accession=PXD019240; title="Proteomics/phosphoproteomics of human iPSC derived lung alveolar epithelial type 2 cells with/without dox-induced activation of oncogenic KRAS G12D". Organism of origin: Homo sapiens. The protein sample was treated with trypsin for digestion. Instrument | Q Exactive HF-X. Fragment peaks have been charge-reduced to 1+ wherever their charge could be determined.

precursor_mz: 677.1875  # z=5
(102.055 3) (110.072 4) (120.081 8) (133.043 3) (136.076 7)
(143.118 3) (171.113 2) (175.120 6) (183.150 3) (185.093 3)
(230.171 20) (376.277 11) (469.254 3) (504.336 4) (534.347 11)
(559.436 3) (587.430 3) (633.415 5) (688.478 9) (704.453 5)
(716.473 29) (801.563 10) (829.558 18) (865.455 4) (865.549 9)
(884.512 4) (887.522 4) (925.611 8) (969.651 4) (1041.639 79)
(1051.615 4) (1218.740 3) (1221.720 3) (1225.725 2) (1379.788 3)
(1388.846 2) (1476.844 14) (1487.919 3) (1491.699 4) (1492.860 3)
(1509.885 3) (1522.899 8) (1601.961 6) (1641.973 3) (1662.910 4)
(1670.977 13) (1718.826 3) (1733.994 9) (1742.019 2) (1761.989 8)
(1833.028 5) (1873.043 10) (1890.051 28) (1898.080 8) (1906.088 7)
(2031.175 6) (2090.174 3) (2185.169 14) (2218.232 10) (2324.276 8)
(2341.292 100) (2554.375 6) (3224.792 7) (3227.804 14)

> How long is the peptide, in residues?
Number of residues: 25.

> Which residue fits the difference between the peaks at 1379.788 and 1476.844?
Gap 97.056: proline (P), residue mass 97.053.

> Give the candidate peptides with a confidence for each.
(tmt)-K(tmt)ELPDPSQRPLGEPSAGLGEYLK(tmt)GR [99%]

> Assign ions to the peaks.
102.055 (imm E), 136.076 (imm Y), 143.118 (int. LG-CO), 171.113 (int. LG), 175.120 (y1), 185.093 (int. PS), 230.171 (intact tag), 469.254 (int. PSQR), 559.436 (a1), 587.430 (b1), 688.478 (a2), 716.473 (b2), 801.563 (a3), 829.558 (b3), 865.549 (y5), 1041.639 (b5), 1051.615 (y7), 1221.720 (y9), 1225.725 (b7), 1379.788 (y11), 1476.844 (y12), 1492.860 (b9-NH3), 1509.885 (b9), 1662.910 (y14), 1873.043 (y16), 1906.088 (b13), 2090.174 (b15), 2218.232 (b17), 2324.276 (y20-NH3), 2341.292 (y20)

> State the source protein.
Chromobox protein homolog 8 (CBX8, Q9HC52), residues 205 to 229.

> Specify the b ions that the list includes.
b1, b2, b3, b5, b7, b9, b13, b15 and b17.

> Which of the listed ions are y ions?
y1, y5, y7, y9, y11, y12, y14, y16 and y20.